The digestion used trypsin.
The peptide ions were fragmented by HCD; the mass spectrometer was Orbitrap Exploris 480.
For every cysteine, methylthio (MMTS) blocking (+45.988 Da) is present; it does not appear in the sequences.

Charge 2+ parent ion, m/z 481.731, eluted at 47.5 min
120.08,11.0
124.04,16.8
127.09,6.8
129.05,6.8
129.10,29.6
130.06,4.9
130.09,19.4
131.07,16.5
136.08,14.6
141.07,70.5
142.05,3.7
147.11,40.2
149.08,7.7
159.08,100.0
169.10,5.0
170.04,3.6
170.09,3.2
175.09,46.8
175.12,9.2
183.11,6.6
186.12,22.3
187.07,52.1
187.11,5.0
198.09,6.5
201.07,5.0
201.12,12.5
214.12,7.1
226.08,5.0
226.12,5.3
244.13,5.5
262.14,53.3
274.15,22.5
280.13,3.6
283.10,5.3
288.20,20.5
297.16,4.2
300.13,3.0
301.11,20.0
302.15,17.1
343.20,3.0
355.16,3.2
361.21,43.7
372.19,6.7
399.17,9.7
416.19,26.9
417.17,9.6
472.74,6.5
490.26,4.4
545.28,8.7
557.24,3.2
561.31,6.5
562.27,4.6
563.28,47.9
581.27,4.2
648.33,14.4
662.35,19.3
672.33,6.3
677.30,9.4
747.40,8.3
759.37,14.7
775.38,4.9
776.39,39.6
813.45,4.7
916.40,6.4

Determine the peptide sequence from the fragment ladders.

Precursor record: m/z 481.731 | charge 2+ | neutral mass 961.447 Da.

From the C-terminus, the y series, with water plus one proton (19.018) as its origin:
y1 147.11: +128.09 = K
y2 262.14: +115.03 = D
y3 361.21: +99.07 = V
y(n) 563.28: +202.07 = possibly A + M, or D + S (order not shown)
y(n) 662.35: +99.07 = V
y(n) 776.39: +114.04 = N
Difference between MH+ and the last y ion: 186.06 = possibly W, or A + D, or E + G (order not shown)

We read the b series from the N-terminus, starting from a proton (1.007):
b(n) 187.07: +186.06 = possibly W, or A + D, or E + G (order not shown)
b(n) 301.11: +114.04 = N

Partial sequence: (186.06 Da)NV(202.07 Da)VDK.

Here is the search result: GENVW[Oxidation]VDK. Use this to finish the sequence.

The gap of 186.06 is GE, calculated 186.064.
The gap of 202.07 is W[Oxidation], calculated 202.074.
Peptide mass: 961.451 Da (calculated).

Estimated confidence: 90%
Assignments:
* 129.10 = y1-18
* 130.09 = y1-17
* 147.11 = y1
* 159.08 = a2
* 186.12 = int NV-28
* 187.07 = b2
* 214.12 = int NV
* 244.13 = y2-18
* 262.14 = y2
* 274.15 = int VW[Oxidation]-28
* 283.10 = b3-18
* 301.11 = b3
* 302.15 = int VW[Oxidation]
* 343.20 = y3-18
* 361.21 = y3
* 416.19 = int NVW[Oxidation]
* 545.28 = y4-18
* 563.28 = y4
* 662.35 = y5
* 759.37 = y6-17
* 776.39 = y6